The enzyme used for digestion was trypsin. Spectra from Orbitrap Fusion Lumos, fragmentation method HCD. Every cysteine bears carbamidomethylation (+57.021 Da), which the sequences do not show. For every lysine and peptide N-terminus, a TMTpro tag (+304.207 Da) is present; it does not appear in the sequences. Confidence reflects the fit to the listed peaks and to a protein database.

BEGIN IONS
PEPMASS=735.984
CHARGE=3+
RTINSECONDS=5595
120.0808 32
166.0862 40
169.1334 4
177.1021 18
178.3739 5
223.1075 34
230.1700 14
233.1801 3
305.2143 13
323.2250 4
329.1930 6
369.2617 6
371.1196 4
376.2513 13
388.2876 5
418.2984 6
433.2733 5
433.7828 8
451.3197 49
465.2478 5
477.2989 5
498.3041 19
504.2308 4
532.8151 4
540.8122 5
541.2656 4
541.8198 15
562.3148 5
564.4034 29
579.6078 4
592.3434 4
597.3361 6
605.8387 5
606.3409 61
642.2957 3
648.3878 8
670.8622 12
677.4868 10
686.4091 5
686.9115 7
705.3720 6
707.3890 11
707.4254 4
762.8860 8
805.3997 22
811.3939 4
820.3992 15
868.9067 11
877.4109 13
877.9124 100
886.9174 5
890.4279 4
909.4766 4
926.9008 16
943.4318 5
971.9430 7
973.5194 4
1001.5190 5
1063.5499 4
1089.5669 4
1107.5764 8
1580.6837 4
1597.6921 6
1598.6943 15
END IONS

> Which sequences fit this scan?
- KEESEES(+79.97)DDDMGF (prob. 0.95)

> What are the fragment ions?
120.08 → imm(F)
166.09 → y1
223.11 → y2
305.21 → intact tag
369.26 → b1²⁺
433.78 → b2²⁺
498.30 → b3²⁺
532.82 → b4-H2O²⁺
541.82 → b4²⁺
597.34 → b5-H2O²⁺
606.34 → b5²⁺
670.86 → b6²⁺
705.37 → b7-H3PO4²⁺
762.89 → b8-H3PO4²⁺
820.40 → b9-H3PO4²⁺
877.91 → b10-H3PO4²⁺
926.90 → b10²⁺
943.43 → b11-H3PO4²⁺
971.94 → b12-H3PO4²⁺

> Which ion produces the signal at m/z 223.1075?
m/z 223.1075 is assigned as y2, that is, the last 2 residues (GF), charge 1+.

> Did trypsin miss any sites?
No cut occurred after K1, so the count is 1.

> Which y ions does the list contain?
y1 and y2.